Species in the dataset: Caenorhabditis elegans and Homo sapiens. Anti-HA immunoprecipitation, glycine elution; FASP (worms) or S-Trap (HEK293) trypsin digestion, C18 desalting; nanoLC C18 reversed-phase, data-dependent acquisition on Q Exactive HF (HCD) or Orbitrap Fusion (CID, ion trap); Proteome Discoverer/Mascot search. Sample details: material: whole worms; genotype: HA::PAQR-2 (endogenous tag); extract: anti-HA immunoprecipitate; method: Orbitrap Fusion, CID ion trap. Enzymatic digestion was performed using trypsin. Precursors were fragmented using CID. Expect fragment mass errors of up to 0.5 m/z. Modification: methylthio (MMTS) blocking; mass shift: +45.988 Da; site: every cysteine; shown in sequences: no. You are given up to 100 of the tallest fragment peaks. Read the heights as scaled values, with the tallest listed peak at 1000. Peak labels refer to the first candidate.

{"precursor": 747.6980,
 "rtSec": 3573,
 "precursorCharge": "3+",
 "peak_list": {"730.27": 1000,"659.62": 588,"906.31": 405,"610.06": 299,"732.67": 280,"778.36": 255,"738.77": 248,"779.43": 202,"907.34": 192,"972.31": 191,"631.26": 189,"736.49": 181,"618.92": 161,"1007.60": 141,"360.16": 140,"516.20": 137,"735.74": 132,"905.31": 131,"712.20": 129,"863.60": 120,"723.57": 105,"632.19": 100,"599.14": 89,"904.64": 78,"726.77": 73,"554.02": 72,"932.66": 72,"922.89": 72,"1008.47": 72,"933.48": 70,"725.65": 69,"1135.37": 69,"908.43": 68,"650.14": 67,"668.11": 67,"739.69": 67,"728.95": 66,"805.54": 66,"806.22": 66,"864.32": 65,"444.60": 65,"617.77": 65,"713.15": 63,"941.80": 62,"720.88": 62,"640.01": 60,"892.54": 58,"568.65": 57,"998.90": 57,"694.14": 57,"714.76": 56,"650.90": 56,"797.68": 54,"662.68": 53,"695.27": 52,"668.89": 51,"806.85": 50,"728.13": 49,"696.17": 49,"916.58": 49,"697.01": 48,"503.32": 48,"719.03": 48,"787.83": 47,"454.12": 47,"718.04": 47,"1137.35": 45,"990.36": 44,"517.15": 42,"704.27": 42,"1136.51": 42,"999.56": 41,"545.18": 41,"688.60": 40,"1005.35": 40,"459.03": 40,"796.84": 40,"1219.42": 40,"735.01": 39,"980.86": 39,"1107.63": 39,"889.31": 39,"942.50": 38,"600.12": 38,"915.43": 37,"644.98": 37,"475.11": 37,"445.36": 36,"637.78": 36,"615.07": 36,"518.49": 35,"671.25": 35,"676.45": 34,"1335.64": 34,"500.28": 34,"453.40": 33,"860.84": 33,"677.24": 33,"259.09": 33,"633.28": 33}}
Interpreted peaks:
360.16: y3+
516.20: y5+
631.26: y6+
778.36: y7+
906.31: y8+
618.92: b11++
1335.64: b12+
732.67: b13++
863.60: b15++
723.57: b13-H2O++
610.06: b11-H2O++ or b11-NH3++
659.62: b12-H2O++ or b12-NH3++
517.15: y5+ isotope
632.19: y6+ isotope
907.34: y8+ isotope
Candidate: NTLKFDSDDVTVQFDGVNAR
Reliability: 99%
Could also be: nothing close
Mods: none
Formula: C96H149N27O35
Error: +0.5 ppm
Intensity explained: 33%
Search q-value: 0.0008
Source protein: Vitellogenin-6 (vit-6, P18948)
Taxon: Caenorhabditis elegans
Precursor neutral mass: 2240.072 Da
Order not shown by the fragments: N1-T11, G16-V17, N18-R20